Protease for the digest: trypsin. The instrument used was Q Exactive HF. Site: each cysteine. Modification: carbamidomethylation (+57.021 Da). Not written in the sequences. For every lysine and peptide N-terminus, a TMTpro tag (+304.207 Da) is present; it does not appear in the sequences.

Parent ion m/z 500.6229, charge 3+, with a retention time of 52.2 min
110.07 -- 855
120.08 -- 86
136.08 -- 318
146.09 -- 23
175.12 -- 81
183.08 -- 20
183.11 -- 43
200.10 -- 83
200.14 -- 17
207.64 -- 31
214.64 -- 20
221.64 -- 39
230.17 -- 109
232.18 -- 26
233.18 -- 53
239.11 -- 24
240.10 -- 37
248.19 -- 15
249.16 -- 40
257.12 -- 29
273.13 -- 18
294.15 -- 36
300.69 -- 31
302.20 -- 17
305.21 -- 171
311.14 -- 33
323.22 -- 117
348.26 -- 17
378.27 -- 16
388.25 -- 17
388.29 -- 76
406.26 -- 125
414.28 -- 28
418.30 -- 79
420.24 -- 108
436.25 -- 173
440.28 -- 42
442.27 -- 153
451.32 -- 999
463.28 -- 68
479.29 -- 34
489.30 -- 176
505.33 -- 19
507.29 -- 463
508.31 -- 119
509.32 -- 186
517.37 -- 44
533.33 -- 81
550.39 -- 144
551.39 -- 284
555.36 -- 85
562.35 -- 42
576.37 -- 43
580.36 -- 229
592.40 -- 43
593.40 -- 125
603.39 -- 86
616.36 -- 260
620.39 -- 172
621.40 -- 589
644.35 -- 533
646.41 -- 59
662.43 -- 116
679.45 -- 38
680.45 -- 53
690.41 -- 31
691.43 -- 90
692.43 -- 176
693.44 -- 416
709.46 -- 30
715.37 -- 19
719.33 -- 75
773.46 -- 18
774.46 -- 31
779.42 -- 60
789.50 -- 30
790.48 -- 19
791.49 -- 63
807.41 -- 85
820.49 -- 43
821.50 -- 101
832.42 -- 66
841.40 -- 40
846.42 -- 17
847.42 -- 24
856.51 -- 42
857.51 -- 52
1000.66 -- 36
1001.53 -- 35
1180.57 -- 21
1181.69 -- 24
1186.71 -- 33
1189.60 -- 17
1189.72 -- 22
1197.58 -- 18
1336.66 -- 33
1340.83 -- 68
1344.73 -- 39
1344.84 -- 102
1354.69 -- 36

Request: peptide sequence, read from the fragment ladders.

Precursor (3+) at m/z 500.6229: neutral mass 1498.847 Da.

y ladder from the C-terminus, baseline water + proton = 19.018:
y1 451.32: +432.30 = K(+304.21)
y2 580.36: +129.04 = E
y3 693.44: +113.08 = L/I
y4 856.51: +163.07 = Y
Remainder from the last y ion to MH+: 643.34 = a gap, not read here

The b-ion series, read from the N-terminus, with a start of 1.007 (one proton):
b1 436.25: +435.24 = M with the terminal +304.21
b2 507.29: +71.04 = A
b3 644.35: +137.06 = H
b4 807.41: +163.06 = Y
From the end of the b ladder to the whole peptide (MH+, less water): 674.43 = a gap, not read here

The matched peptide reads MAHYLEK and has a calculated mass of 1498.846 Da. Caveat: nothing in these steps tells L from I.

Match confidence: 99%
Annotated peaks:
451.32 → y_1
580.36 → y_2
693.44 → y_3
856.51 → y_4
436.25 → b_1
507.29 → b_2
644.35 → b_3
807.41 → b_4
562.35 → y_2-H2O
420.24 → y_4-NH3(2+)
479.29 → a_2
616.36 → a_3
779.42 → a_4
110.07 → H immonium
136.08 → Y immonium
305.21 → intact tag